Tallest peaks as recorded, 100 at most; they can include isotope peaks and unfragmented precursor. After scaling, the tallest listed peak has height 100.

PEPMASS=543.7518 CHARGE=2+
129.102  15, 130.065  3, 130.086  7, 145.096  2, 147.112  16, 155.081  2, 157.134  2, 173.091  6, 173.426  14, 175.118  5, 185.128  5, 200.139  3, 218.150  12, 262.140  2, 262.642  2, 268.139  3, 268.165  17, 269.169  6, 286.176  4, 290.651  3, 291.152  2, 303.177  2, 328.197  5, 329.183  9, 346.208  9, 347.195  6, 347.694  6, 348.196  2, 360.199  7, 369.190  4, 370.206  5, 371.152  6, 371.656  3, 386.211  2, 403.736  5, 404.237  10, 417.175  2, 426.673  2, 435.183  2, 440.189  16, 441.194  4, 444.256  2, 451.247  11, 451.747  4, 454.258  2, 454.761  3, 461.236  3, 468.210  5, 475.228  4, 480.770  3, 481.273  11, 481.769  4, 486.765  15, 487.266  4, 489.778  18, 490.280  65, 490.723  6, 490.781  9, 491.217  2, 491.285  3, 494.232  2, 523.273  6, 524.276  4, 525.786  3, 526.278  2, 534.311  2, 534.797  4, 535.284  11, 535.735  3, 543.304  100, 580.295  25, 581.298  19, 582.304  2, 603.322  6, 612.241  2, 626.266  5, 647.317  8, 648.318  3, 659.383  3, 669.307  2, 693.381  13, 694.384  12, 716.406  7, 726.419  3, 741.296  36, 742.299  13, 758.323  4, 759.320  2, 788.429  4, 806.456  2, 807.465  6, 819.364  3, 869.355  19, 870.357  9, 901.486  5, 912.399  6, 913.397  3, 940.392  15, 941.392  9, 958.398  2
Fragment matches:
- b6, 741.296
- b7, 869.355
- y1, 147.112
- b4, 440.189
- y1-H2O, 129.102
- b8, 940.392
- b6 M+1, 742.299
- y2, 218.150
- b7 M+1, 870.357
- y3, 346.208
- y3-NH3, 329.183
- b8 M+1, 941.392
- y5, 647.317
- y1-NH3, 130.086
- b6²⁺, 371.152
- a8, 912.399
- b5, 626.266
- y3-H2O, 328.197
- b4 M+1, 441.194
- a8 M+1, 913.397
- y5 M+1, 648.318
- b2, 268.139
- y4, 461.236
- y7, 819.364
- y2-H2O, 200.139
- b6²⁺ M+1, 371.656
- b7²⁺, 435.183
Putative peptide: (-17.03)-QRGDWDQAK (high)
Chemical formula: C46H67N15O16 | Calculated monoisotopic mass: 1085.4890 Da | Bonds covered: 6 of 8 | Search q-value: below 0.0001 | Measured neutral mass: 1085.489 Da | Stretches of unproven order: Q1-R2, G3-D4

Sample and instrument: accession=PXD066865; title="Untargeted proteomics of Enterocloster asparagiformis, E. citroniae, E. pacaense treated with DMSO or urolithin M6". Experimental condition: material: cell lysate; treatment: vehicle (DMSO); time: 4 h. The protease used was trypsin. Instrument | Orbitrap Fusion.